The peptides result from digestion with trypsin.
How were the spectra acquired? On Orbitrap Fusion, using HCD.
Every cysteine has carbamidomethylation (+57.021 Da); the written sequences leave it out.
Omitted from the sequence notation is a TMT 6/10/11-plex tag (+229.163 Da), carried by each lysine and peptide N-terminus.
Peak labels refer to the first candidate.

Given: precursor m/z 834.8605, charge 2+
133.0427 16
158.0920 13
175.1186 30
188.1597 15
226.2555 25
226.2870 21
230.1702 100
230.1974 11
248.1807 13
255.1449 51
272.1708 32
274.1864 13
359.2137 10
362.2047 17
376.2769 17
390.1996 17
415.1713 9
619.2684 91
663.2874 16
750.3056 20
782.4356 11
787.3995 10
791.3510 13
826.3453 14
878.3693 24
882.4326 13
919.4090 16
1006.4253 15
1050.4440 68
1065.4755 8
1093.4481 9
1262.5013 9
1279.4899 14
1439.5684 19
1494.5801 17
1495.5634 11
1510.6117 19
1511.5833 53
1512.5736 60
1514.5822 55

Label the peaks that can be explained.
175.1186 [y1] | 272.1708 [y2] | 663.2874 [y6] | 791.3510 [y7] | 919.4090 [y8] | 1050.4440 [y9] | 390.1996 [b1] | 619.2684 [b3] | 750.3056 [b4] | 878.3693 [b5] | 1006.4253 [b6] | 1093.4481 [b7] | 1494.5801 [b11] | 158.0920 [y1-NH3] | 255.1449 [y2-NH3] | 415.1713 [y3-NH3] | 1262.5013 [y11-NH3] | 362.2047 [a1] | 826.3453 [prec-NH3++] | 133.0427 [Imm-C(cam)] | 230.1702 [tag ion]

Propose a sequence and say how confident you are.
1. CNDMQQSGSCPR | 99%

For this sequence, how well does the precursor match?
Referenced to the computed m/z of 834.8581, the error is +2.8 ppm.

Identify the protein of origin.
RING finger protein unkempt homolog (UNK, Q9C0B0), residues 299 to 310.

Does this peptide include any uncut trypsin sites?
Zero missed sites.